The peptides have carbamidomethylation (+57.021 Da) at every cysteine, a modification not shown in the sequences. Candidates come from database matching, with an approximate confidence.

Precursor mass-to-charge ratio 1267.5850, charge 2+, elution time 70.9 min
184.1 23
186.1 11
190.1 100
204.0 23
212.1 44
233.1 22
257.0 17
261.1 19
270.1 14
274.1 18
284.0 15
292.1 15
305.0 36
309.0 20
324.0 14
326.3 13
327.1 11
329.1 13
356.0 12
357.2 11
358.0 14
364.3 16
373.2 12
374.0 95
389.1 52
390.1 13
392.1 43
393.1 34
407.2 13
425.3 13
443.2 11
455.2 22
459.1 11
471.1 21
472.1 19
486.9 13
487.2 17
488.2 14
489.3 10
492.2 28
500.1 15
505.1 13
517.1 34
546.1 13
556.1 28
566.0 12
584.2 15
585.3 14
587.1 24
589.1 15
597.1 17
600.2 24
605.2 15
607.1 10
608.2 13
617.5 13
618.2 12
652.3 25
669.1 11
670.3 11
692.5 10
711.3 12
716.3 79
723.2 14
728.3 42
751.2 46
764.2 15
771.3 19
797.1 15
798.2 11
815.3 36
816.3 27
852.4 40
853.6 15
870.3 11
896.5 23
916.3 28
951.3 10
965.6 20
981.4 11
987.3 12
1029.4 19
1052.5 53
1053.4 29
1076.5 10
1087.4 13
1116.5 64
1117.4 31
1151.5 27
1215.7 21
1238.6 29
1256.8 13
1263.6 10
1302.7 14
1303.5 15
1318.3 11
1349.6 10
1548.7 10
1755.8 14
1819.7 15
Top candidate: [Acetyl]-M[Oxidation]DSLPNPYQQSVSLTVCYM[Oxidation]VK
How sure: high
Competing matches: none
Theoretical neutral mass: 2533.1539 Da
Mass error: +0.6 ppm
Cleavages seen: 12 of 20
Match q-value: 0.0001
Precursor neutral mass: 2533.155 Da
Stretches of unproven order: P5-Q10, Y18-K21
Ions assigned:
556.1  y4
716.3  y5
815.3  y6
916.3  y7
1029.4  y8
1116.5  y9
1215.7  y10
608.2  y10^2
1302.7  y11
190.1  b1
305.0  b2
392.1  b3
505.1  b4
852.4  y14-18^2
374.0  b3-18
487.2  b4-18
584.2  b5-18
1087.4  b9-17
1117.4  y9+i

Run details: Digest: trypsin. Fragmented using HCD. Expect fragment mass errors of up to 0.5 m/z.